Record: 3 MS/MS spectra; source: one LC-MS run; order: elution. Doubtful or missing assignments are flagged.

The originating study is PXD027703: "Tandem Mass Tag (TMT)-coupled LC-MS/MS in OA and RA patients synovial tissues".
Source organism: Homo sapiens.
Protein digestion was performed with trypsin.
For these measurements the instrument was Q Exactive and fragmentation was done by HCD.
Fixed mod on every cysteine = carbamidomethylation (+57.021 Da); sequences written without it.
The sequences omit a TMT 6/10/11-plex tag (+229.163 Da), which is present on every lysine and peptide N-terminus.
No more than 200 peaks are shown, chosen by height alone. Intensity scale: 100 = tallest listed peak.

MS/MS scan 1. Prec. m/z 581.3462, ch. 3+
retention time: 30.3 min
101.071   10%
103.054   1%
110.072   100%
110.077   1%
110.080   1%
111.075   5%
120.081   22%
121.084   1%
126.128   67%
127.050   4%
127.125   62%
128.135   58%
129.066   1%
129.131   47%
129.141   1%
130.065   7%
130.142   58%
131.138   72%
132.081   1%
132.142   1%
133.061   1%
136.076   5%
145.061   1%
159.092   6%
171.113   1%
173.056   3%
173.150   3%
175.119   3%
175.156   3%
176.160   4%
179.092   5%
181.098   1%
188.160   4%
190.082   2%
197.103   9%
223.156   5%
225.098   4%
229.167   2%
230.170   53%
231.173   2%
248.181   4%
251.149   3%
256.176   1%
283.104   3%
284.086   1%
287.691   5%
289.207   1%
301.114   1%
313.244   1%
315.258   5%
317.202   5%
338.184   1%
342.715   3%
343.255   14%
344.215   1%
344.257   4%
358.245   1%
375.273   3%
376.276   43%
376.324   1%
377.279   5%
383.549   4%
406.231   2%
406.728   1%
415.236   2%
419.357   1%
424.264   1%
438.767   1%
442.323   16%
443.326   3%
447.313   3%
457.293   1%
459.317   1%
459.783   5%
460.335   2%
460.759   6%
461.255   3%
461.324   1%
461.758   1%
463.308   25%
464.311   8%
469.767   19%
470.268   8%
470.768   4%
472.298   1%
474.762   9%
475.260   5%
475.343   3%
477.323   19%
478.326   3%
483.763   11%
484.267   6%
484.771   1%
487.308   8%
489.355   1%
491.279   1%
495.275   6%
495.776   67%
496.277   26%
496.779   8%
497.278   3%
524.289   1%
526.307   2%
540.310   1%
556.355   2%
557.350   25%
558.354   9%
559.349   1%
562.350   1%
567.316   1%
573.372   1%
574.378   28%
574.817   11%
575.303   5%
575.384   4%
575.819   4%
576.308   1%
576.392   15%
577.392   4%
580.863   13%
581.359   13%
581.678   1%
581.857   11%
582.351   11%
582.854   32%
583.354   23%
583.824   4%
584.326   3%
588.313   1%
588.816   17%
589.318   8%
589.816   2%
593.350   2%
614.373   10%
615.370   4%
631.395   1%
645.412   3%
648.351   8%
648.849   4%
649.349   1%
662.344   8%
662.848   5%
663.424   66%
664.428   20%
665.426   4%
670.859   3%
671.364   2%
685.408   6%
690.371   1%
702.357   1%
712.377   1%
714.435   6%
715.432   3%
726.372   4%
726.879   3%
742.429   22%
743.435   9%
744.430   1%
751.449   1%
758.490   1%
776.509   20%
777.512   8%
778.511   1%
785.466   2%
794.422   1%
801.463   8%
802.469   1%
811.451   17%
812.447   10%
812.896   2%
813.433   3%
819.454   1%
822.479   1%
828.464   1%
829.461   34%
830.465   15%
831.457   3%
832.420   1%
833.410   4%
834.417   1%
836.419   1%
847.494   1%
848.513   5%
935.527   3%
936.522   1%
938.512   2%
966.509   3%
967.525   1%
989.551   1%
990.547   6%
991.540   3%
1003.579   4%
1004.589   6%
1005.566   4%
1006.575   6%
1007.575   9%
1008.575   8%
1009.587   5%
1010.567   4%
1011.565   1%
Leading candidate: LVN[Deamidated]GQSHISLSK
Assignment confidence: near certain
Other possibilities: -
Fragment ions: Imm-Q 101.07; Imm-H 110.07; Imm-H M+1 111.08; reporter ion 126.13; reporter ion 127.13; reporter ion 128.14; reporter ion 129.13; reporter ion 129.14; reporter ion 130.14; reporter ion 131.14; reporter ion M+1 132.14; int N[Deamidated]G-CO 145.06; int N[Deamidated]G 173.06; int SH-CO 197.10; y2-H2O^2 223.16; int SH 225.10; intact tag 230.17; intact tag M+1 231.17; int HI 251.15; int N[Deamidated]GQ 301.11; a1 315.26; int SHI 338.18; b1 343.26; b1 M+1 344.26; y1 376.28; y1 M+1 377.28; b2 442.32; b2 M+1 443.33; y2 463.31; y2 M+1 464.31; b7-H2O^2 474.76; b7-H2O^2 M+1 475.26; b7^2 483.76; b7^2 M+1 484.27; b7^2 M+2 484.77; b8^2 540.31; b3 557.35; b3 M+1 558.35; b9-H2O^2 574.82; b9-NH3^2 575.30; y3 576.39; y3 M+1 577.39; b9^2 583.82; b9^2 M+1 584.33; b4 614.37; y4-H2O 645.41; y4 663.42; y4 M+1 664.43; y4 M+2 665.43; a5 714.44; b5 742.43; b5 M+1 743.44; y5 776.51; y5 M+1 777.51; y5 M+2 778.51; a6 801.46; a6 M+1 802.47; b6-H2O 811.45; b6-H2O M+1 812.45; b6 829.46; b6 M+1 830.47

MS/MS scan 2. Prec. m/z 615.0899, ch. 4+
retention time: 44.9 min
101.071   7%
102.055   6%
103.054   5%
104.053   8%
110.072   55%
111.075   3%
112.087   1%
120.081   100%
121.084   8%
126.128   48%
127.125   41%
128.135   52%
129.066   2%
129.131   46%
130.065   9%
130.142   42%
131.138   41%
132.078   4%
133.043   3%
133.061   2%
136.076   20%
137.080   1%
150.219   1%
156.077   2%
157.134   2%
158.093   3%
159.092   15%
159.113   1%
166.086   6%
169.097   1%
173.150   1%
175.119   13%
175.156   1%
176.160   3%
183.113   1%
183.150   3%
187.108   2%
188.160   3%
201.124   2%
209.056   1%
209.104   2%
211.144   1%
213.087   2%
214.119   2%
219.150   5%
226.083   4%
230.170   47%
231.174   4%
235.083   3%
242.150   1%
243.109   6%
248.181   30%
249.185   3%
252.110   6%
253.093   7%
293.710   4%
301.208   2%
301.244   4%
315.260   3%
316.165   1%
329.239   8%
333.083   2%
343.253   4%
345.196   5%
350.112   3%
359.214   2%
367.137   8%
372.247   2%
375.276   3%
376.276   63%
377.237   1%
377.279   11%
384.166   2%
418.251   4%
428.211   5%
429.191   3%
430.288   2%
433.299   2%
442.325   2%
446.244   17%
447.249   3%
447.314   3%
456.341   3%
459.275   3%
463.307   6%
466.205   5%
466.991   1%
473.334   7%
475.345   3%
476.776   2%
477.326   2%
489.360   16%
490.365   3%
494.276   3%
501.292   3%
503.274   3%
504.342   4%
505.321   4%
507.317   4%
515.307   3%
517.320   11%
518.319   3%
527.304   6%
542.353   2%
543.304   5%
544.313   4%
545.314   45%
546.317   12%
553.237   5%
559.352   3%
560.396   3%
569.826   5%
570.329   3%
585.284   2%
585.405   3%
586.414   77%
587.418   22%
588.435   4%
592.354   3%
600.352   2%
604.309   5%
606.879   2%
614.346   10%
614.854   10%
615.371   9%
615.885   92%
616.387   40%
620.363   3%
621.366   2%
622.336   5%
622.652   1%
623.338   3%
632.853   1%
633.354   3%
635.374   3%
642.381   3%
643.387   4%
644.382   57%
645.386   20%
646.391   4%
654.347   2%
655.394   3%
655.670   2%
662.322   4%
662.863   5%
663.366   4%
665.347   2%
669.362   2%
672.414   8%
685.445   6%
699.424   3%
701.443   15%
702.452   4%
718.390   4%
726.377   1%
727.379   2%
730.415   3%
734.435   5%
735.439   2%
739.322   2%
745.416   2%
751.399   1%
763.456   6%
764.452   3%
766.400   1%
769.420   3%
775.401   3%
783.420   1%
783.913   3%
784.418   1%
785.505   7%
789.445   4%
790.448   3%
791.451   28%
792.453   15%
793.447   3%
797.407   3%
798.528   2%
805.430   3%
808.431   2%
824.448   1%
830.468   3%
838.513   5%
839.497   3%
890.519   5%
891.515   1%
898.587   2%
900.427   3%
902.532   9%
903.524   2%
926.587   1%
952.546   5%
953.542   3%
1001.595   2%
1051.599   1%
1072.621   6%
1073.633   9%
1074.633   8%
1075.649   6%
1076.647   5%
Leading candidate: DTVVFVNQWSVNHDPLK selected as M+1
Assignment confidence: near certain
Other possibilities: -
Fragment ions: Imm-Q 101.07; Imm-H 110.07; Imm-H M+1 111.08; Imm-F 120.08; Imm-F M+1 121.08; reporter ion 126.13; reporter ion 127.13; reporter ion 128.14; reporter ion 129.13; reporter ion 130.14; reporter ion 131.14; Imm-W 159.09; int SV-CO 159.11; int SV-H2O 169.10; int TV-H2O 183.11; int PL-CO 183.15; int SV 187.11; int TV 201.12; int PL 211.14; int DP 213.09; int VN 214.12; intact tag 230.17; intact tag M+1 231.17; int NQ 243.11; int NH 252.11; int HD 253.09; y3^2 293.71; b1 345.20; int NHD 367.14; y1 376.28; y1 M+1 377.28; a2 418.25; int NQW 429.19; b2 446.24; b2 M+1 447.25; int VNHD 466.21; y6^2 476.78; y2 489.36; y2 M+1 490.37; a3 517.32; a3 M+1 518.32; b3-H2O 527.30; b3 545.31; b3 M+1 546.32; y8^2 569.83; y8^2 M+1 570.33; y3 586.41; y3 M+1 587.42; a4 616.39; b4 644.38; b4 M+1 645.39; b4 M+2 646.39; y9-NH3^2 654.35; y9^2 662.86; y9^2 M+1 663.37; y4 701.44; y4 M+1 702.45; a5 763.46; a5 M+1 764.45; y11-NH3^2 775.40; y11^2 783.91; y11^2 M+1 784.42; b5 791.45; b5 M+1 792.45; y12-H2O^2 824.45; b6 890.52; b6 M+1 891.52; y6 952.55; y6 M+1 953.54

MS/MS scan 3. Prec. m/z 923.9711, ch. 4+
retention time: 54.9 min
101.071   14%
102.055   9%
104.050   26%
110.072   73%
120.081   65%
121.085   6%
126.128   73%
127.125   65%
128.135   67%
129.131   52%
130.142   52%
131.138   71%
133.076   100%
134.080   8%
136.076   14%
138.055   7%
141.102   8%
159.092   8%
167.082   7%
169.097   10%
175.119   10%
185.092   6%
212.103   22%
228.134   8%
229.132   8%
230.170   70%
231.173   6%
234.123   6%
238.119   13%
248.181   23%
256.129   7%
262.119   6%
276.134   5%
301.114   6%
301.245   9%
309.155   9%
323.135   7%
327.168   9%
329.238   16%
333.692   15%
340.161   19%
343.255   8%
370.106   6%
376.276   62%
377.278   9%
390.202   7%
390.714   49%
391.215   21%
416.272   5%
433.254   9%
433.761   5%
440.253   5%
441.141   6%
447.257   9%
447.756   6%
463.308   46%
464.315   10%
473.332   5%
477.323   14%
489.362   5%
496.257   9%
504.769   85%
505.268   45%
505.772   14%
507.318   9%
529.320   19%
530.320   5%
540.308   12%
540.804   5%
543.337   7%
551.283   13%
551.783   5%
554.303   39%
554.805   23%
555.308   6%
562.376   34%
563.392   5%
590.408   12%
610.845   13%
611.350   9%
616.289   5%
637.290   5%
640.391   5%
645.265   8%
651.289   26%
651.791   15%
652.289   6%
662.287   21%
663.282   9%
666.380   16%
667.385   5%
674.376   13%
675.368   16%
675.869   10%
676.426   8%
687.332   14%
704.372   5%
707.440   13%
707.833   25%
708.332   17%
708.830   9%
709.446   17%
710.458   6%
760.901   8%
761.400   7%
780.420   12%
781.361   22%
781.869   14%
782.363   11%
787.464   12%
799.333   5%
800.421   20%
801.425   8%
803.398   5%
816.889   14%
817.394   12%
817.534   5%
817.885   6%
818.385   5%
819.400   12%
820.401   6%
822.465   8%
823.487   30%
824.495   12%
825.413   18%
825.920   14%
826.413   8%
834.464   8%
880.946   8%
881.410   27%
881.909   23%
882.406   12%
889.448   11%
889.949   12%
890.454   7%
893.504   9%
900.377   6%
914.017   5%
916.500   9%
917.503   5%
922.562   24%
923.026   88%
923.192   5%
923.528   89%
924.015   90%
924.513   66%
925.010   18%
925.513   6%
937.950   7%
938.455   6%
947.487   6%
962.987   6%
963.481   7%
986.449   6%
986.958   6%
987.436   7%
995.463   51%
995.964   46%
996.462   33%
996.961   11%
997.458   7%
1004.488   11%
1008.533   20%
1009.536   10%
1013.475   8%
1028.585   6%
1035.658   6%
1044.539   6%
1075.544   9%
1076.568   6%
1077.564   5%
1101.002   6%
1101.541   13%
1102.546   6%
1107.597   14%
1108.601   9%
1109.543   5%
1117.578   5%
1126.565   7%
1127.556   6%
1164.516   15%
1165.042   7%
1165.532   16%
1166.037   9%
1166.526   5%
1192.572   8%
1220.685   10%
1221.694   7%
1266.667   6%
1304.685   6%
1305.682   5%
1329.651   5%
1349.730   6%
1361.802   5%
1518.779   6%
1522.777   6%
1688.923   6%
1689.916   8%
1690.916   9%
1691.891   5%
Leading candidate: QGSTTDNACHLFAELDPN[Deamidated]QPASAIVNFVSK selected as M+2
Assignment confidence: toss-up
Other possibilities: QGSTTDNACHLFAELDPNQPASAIVNFVSK selected as M+3 - long shot; QGSTTDNACHLFAELDPNQ[Deamidated]PASAIVNFVSK selected as M+2 - long shot
The 1 Da shift has two readings: isotope or deamidation.
Fragment ions for the first candidate: Imm-Q 101.07; Imm-E 102.06; Imm-H 110.07; Imm-F 120.08; Imm-F M+1 121.09; reporter ion 126.13; reporter ion 127.13; reporter ion 128.14; reporter ion 129.13; reporter ion 130.14; reporter ion 131.14; intact tag 230.17; intact tag M+1 231.17; int PAS-H2O 238.12; int PAS 256.13; int DNA 301.11; int PASA 327.17; y1 376.28; y1 M+1 377.28; int PASAI 440.25; y2 463.31; y2 M+1 464.32; y3 562.38; b10^2 651.29; b10^2 M+1 651.79; b10^2 M+2 652.29; b5 704.37; b11^2 707.83; b11^2 M+1 708.33; b11^2 M+2 708.83; y4 709.45; b12^2 781.36; b12^2 M+1 781.87; b13^2 816.89; b13^2 M+1 817.39; b6 819.40; b6 M+1 820.40; y5 823.49; y5 M+1 824.50; b14^2 881.41; b14^2 M+1 881.91; b14^2 M+2 882.41; b15^2 937.95; b15^2 M+1 938.46; b16-H2O^2 986.45; b16-H2O^2 M+1 986.96; b16^2 995.46; b16^2 M+1 995.96; b16^2 M+2 996.46; b16^2 M+3 996.96; b8 1004.49; b9 1164.52; b19^2 1165.53; b19^2 M+1 1166.04; y11 1361.80